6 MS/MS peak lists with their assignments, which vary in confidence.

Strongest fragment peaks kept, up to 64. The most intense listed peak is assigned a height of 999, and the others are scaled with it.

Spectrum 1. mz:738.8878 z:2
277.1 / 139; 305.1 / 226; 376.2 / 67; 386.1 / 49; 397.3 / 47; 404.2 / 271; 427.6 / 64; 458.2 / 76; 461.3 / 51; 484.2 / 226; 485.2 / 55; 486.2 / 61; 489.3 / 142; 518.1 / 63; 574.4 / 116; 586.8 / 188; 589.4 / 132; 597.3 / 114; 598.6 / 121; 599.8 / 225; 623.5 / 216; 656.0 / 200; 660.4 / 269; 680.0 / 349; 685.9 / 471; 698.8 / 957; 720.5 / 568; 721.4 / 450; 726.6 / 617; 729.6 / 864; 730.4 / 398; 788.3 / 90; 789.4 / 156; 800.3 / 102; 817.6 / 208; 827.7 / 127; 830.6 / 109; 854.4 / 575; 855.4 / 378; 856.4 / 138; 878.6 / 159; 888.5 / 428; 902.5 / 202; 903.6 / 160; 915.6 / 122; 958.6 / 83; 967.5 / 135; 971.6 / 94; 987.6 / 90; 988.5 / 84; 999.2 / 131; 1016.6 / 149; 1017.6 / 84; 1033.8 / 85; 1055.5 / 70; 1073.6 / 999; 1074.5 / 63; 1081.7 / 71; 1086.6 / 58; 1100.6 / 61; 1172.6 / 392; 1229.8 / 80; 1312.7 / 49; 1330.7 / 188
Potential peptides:
#1 (+42.01)-VYVGQAQDGISAVK | likely
Annotation:
277.1,a2
305.1,b2
376.2,a3
404.2,b3 or y4
461.3,b4
574.4,y6
586.8,y12²⁺
589.4,b5
660.4,b6
729.6,p-H2O²⁺
788.3,b7
817.6,y8
888.5,y9
1016.6,y10
1017.6,y10 isotope
1073.6,y11
1074.5,y11 isotope
1172.6,y12
1312.7,b13-H2O
1330.7,b13

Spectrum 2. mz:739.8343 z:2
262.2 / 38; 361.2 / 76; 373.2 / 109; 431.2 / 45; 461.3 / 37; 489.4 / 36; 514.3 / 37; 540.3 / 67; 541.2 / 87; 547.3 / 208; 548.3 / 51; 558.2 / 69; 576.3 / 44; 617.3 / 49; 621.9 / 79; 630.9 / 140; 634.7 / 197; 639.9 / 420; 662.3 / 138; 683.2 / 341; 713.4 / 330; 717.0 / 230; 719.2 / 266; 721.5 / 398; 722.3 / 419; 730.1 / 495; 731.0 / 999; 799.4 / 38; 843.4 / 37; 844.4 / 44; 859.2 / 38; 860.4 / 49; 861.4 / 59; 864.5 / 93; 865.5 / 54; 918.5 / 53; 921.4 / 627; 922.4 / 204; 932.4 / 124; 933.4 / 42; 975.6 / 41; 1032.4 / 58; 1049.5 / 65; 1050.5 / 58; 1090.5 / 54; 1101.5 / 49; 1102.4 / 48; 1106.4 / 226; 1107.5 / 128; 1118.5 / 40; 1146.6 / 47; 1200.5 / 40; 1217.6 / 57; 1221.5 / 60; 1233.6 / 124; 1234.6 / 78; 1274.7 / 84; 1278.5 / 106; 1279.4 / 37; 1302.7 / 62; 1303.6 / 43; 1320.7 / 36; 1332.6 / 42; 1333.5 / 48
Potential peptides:
#1 ISGDGQGTTDGEVDK | confident
Annotation:
262.2,y2
361.2,y3
373.2,b4
461.3,y9²⁺
540.3,b6-H2O
541.2,b6-NH3
547.3,y5
548.3,y5 isotope
558.2,b6
630.9,y13-H2O²⁺
639.9,y13²⁺
662.3,y6
683.2,y14²⁺
731.0,p-H2O²⁺
799.4,b9-H2O
864.5,y8
865.5,y8 isotope
921.4,y9
922.4,y9 isotope
932.4,b10
933.4,b10 isotope
1032.4,y10-NH3
1049.5,y10
1090.5,a12
1101.5,b12-NH3
1106.4,y11
1107.5,y11 isotope
1118.5,b12
1200.5,b13-NH3
1217.6,b13
1221.5,y12
1278.5,y13
1279.4,y13 isotope
1332.6,b14

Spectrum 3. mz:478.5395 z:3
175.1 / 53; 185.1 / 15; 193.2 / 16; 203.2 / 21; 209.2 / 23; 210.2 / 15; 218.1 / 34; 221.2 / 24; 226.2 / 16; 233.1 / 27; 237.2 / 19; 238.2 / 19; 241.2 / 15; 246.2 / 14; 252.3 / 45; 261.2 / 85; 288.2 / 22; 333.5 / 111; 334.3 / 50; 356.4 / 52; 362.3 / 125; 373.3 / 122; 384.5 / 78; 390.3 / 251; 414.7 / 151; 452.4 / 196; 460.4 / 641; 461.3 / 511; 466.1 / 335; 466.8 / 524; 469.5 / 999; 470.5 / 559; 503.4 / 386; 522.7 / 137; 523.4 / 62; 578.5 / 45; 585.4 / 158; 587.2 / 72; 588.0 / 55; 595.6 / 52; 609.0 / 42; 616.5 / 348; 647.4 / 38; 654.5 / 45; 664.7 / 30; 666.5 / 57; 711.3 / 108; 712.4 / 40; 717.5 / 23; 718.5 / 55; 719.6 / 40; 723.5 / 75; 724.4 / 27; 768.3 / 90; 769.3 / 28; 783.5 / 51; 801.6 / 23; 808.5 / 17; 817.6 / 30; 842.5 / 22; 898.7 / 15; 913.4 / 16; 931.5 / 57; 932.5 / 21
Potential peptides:
#1 SNMFC(+57.02)AGYLEGGK | probable
Annotation:
261.2,y3
333.5,y6²⁺ or b3
356.4,b6²⁺
362.3,y7²⁺
373.3,y4-NH3
390.3,y4
452.4,a4
466.1,b8²⁺
503.4,y5
522.7,b9²⁺
666.5,y6
711.3,b6
712.4,b6 isotope
723.5,y7
724.4,y7 isotope
768.3,b7
769.3,b7 isotope
931.5,b8
932.5,b8 isotope

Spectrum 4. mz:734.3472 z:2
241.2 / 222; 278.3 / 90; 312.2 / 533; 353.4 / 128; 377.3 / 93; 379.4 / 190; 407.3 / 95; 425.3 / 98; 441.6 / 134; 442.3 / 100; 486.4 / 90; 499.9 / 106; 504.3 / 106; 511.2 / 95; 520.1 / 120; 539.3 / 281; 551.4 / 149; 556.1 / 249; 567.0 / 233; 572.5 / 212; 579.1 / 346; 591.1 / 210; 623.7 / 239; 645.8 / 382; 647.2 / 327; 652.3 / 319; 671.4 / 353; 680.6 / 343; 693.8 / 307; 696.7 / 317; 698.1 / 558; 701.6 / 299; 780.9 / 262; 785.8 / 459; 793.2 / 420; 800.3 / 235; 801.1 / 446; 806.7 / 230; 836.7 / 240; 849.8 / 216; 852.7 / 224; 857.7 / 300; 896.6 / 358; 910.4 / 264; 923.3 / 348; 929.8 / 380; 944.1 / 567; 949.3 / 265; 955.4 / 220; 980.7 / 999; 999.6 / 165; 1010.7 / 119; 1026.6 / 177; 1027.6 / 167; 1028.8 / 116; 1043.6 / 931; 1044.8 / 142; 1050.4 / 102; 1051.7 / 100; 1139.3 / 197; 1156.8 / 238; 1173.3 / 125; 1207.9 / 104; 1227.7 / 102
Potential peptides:
#1 (+26.02)-VDALM(+15.99)DEINFMK | probable
Annotation:
241.2,b2
278.3,y2
312.2,b3
407.3,b4-H2O or y3-H2O
425.3,y3 or b4
539.3,y4
572.5,b5
579.1,y9²⁺
652.3,y5
896.6,y7
1026.6,b9-NH3 or y8-NH3
1043.6,y8
1044.8,y8 isotope
1156.8,y9
1227.7,y10

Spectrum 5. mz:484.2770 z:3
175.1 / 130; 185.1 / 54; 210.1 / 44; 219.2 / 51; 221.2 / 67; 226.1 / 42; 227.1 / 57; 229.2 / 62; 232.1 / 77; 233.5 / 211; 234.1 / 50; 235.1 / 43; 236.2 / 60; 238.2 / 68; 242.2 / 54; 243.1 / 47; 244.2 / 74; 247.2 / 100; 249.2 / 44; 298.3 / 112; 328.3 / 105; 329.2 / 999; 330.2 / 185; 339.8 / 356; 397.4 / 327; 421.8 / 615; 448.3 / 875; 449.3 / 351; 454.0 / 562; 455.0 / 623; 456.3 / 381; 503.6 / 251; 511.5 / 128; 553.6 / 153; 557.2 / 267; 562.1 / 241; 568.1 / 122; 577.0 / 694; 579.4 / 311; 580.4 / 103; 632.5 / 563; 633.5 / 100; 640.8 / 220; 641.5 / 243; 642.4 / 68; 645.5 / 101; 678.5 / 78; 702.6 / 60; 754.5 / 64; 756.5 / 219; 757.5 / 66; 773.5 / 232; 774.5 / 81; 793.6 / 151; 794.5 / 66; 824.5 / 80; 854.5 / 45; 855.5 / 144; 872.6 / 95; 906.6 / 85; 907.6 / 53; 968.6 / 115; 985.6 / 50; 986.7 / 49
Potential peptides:
#1 (+42.01)-KQFVIDVLHPGR | probable
#2 K(+42.01)QFVIDVLHPGR | unlikely
Same sequence; the site is what is uncertain.
Annotation (top candidate):
175.1,y1
232.1,y2
329.2,y3
339.8,y6²⁺
397.4,y7²⁺
448.3,y4-H2O
449.3,y4-H2O isotope
454.0,y8²⁺
503.6,y9²⁺
562.1,b9²⁺
568.1,y10-H2O²⁺
577.0,y10²⁺
579.4,y5
580.4,y5 isotope
640.8,y11²⁺
678.5,y6
773.5,b6
774.5,b6 isotope
793.6,y7
794.5,y7 isotope
854.5,b7-H2O
855.5,b7-NH3
872.6,b7
906.6,y8
907.6,y8 isotope
968.6,b8-NH3
985.6,b8

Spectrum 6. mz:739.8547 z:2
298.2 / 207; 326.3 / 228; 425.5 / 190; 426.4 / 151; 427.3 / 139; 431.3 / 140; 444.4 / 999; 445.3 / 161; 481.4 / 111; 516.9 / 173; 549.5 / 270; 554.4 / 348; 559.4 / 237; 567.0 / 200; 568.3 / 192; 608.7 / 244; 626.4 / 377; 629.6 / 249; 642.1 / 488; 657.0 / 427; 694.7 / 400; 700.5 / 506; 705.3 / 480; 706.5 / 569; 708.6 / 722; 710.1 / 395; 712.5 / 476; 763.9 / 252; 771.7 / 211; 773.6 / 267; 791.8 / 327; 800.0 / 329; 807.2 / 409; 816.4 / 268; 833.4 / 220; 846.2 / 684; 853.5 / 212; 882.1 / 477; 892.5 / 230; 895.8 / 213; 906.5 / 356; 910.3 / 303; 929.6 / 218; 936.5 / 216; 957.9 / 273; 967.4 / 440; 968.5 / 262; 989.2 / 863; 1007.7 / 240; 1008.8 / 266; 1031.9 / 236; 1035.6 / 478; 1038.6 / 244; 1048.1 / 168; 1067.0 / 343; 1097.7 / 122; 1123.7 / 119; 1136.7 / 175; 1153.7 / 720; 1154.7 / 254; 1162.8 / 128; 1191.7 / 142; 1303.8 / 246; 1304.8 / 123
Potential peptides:
#1 (+26.02)-LWGENFFDPATR | probable
Annotation:
298.2,a2
326.3,b2
444.4,y4
445.3,y4 isotope
559.4,y5
626.4,b5
706.5,y6
773.6,b6
853.5,y7
967.4,y8
968.5,y8 isotope
1035.6,b8
1136.7,y10-NH3
1153.7,y10
1154.7,y10 isotope

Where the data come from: This one is from Arabidopsis thaliana. Enzyme: trypsin. Data were collected on LTQ Orbitrap Velos. Low-resolution MS/MS; allow 0.5 m/z on fragment masses.